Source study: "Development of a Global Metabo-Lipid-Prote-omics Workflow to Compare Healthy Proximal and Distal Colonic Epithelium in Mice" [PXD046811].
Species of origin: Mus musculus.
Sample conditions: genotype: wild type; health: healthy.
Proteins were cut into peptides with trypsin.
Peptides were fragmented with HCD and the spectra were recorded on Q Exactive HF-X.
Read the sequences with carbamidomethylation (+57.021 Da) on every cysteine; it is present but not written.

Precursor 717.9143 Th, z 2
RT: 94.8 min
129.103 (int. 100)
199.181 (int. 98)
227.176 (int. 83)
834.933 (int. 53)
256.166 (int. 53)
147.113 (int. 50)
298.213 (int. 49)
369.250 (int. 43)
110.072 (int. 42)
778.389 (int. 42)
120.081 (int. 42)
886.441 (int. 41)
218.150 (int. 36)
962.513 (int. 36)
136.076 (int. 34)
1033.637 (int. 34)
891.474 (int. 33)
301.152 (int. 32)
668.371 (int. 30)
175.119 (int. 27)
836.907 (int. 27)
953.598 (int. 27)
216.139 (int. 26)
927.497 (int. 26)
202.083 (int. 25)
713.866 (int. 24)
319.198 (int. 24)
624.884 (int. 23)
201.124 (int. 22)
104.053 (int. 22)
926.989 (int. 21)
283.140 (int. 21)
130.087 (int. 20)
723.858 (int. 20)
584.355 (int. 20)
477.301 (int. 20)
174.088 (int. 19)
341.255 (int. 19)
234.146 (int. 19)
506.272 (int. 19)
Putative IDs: {"GESKDLLFILTAK": 0.90}
PTMs: none
Monoisotopic mass: 1433.8130 Da
Precursor mass error: +0.7 ppm
Matched intensity: 25%
Protein: DNA damage-binding protein 1 (Ddb1, Q3U1J4)
Precursor neutral mass: 1433.814 Da
Residues whose order the peaks leave open: G1-E2, S3-K4, D5-L10
Matched peaks: 120.08 is immonium F, 129.10 is y(1)-H2O, 130.09 is y(1)-NH3, 147.11 is y(1), 201.12 is y(2)-NH3, 218.15 is y(2), 319.20 is y(3), 624.88 is y(11)²⁺, 1033.64 is y(9)